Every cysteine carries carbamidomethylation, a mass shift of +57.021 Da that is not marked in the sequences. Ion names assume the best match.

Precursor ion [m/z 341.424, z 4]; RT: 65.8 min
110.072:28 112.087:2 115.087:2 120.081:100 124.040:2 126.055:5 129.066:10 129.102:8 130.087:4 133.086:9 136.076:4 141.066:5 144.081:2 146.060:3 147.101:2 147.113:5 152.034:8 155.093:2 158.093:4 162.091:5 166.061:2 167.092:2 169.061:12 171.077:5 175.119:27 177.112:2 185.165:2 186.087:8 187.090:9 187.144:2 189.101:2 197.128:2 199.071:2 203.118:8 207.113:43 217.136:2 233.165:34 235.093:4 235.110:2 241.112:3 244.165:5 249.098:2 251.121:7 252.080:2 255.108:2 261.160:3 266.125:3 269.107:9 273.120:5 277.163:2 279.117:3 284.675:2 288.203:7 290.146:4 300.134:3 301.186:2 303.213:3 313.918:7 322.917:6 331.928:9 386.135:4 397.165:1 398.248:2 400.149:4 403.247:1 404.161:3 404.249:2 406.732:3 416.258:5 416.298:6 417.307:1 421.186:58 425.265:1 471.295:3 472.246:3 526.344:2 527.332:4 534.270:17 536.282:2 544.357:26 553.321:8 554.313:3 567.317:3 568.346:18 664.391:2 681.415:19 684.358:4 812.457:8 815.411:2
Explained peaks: 147.113 y1 +K, 303.213 y2 +R, 416.298 y3 +I, 544.357 y4 +Q, 681.415 y5 +H, 812.457 y6 +M, 406.732 y6 2+, 186.087 b2 +GQ, 273.120 b3 +S, 129.102 y1-H2O, 130.087 y1-NH3, 526.344 y4-H2O, 527.332 y4-NH3, 664.391 y5-NH3, 169.061 b2-NH3, 255.108 b3-H2O, 158.093 a2, 397.165 int(MHQ), 400.149 int(MMH), 110.072 Imm-H, 112.087 Imm-R-NH3, 120.081 Imm-F
Possible identities:
- GQSFMMHQIRK (confidence 0.99)
Modified residues: none
Elemental formula: C58H95N19O15S2
Intensity explained: 38%
Protein match: Pseudouridylate synthase 1 homolog (PUS1, Q9Y606)
Protein positions: 286-296
Taxon: Homo sapiens
Precursor neutral mass: 1361.667 Da

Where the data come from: Species sampled: Homo sapiens. The sample: strain: HEK293T; material: cells; method: Q Exactive, data-dependent MS/MS. The enzyme used for digestion was trypsin. Frag. method: HCD.